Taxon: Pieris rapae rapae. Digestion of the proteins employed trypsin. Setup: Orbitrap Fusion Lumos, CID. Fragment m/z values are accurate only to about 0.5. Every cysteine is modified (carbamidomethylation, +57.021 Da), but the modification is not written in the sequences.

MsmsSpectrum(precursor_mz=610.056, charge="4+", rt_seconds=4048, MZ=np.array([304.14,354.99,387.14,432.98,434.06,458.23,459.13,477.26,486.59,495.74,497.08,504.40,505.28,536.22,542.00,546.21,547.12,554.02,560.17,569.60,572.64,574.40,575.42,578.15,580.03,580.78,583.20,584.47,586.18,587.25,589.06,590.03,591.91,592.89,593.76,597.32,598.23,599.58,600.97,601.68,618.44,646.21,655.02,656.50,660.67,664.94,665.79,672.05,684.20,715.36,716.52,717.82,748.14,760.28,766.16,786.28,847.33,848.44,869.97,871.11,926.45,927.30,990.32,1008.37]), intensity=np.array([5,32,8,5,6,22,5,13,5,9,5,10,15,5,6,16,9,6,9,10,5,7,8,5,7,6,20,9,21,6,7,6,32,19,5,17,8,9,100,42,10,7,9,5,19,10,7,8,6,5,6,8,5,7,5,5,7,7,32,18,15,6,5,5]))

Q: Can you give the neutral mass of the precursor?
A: That works out to 2436.195 Da: (m/z − 1.00728) × 4.

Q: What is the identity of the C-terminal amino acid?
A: R (arginine).

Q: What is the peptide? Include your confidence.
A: IRDDMEFTTEEKENIQAVIR 0.99

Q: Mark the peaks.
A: {"y3": 387.14, "y4": 458.23, "y4 isotope": 459.13, "y14^3+": 560.17, "y5": 586.18, "y5 isotope": 587.25, "y11^2+": 664.94, "y12^2+": 715.36, "b6": 760.28, "y13^2+": 766.16, "b14^2+": 869.97, "b15^2+": 926.45, "b8": 1008.37}

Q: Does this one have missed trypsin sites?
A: The peptide has 2, after R2 and K12.